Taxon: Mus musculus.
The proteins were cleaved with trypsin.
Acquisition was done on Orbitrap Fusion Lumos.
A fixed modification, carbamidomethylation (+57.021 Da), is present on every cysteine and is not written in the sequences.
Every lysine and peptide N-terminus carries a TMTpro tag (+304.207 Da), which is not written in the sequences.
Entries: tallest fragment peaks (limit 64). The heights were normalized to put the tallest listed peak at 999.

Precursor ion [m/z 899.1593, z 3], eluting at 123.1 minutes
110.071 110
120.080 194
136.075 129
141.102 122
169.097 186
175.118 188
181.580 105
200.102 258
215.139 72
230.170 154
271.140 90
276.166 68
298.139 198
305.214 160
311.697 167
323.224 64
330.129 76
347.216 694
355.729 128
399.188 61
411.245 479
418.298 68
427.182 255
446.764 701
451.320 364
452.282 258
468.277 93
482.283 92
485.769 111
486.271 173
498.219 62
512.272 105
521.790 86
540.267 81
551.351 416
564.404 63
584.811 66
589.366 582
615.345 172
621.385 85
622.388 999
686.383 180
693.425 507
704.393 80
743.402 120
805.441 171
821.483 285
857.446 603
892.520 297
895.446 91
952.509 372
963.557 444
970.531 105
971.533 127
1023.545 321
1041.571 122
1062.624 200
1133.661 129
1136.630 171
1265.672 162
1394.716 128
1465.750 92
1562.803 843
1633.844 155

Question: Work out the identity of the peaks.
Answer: [(120.080, "imm F"), (141.102, "internal-AP-CO"), (169.097, "internal-AP"), (175.118, "y1"), (200.102, "internal-AQ"), (215.139, "internal-IT"), (271.140, "internal-AAQ"), (276.166, "y2"), (298.139, "internal-PAE"), (305.214, "whole tag"), (330.129, "internal-AEE"), (427.182, "internal-PAEE"), (452.282, "b1"), (512.272, "y9^2"), (540.267, "internal-PAEEL"), (551.351, "b2"), (589.366, "y5"), (622.388, "b3"), (686.383, "y6-H2O"), (693.425, "b4"), (704.393, "y6"), (805.441, "y7"), (821.483, "b5"), (892.520, "b6"), (952.509, "y8"), (963.557, "b7"), (1023.545, "y9"), (1062.624, "b8"), (1133.661, "b9"), (1136.630, "y10"), (1265.672, "y11"), (1394.716, "y12"), (1465.750, "y13"), (1562.803, "y14"), (1633.844, "y15")]

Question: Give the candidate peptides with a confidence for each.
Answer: FVAAQAAVAPAEELAFTDSLITR
Conf.: near certain
Other contenders: nothing close

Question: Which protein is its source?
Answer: Geranylgeranyl transferase type-2 subunit alpha (Rabggta, Q9JHK4), residues 151 to 173.

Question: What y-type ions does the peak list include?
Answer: y1, y2, y5, y6, y7, y8, y9, y10, y11, y12, y13, y14 and y15.

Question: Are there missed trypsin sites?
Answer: The peptide contains none.

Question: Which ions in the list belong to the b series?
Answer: b1, b2, b3, b4, b5, b6, b7, b8 and b9.